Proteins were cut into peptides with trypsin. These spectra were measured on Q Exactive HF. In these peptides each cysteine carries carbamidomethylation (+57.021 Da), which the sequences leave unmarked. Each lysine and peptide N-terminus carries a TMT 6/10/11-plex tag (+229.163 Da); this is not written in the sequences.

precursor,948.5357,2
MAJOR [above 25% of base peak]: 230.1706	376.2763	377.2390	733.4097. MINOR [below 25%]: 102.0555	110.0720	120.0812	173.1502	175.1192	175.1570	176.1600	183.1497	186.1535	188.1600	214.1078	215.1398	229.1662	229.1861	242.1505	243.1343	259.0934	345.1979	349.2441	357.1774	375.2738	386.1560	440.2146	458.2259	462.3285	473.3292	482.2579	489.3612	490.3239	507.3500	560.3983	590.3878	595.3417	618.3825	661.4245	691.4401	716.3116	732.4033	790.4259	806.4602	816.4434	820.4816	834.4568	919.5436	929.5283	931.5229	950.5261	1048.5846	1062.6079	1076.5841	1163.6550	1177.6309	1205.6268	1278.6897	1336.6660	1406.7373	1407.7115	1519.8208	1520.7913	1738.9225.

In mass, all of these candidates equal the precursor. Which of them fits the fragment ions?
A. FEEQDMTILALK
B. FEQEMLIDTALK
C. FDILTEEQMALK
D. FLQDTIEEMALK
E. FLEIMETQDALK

Answer: D
Matched b and y ions stand at 8 for A, 8 for B, 10 for C, 20 for D and 10 for E.

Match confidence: 0.99
Fragment matches:
y(1)+ 376.2763
y(2)+ 489.3612
y(3)+ 560.3983
y(4)+ 691.4401
y(5)+ 820.4816
y(7)+ 1062.6079
y(8)+ 1163.6550
y(9)+ 1278.6897
y(10)+ 1406.7373
y(11)+ 1519.8208
b(1)+ 377.2390
b(2)+ 490.3239
b(3)+ 618.3825
b(4)+ 733.4097
b(5)+ 834.4568
b(7)+ 1076.5841
b(8)+ 1205.6268
b(9)+ 1336.6660
b(10)+ 1407.7115
b(11)+ 1520.7913
b(5)-H2O+ 816.4434
b(6)-H2O+ 929.5283
a(1)+ 349.2441
a(2)+ 462.3285
a(3)+ 590.3878
a(5)+ 806.4602
a(7)+ 1048.5846
a(8)+ 1177.6309
internal TI 215.1398
internal LQ 242.1505
internal IE 243.1343
internal EE 259.0934
internal LQD 357.1774
internal LQDT 458.2259
immonium E 102.0555
immonium F 120.0812
intact tag 230.1706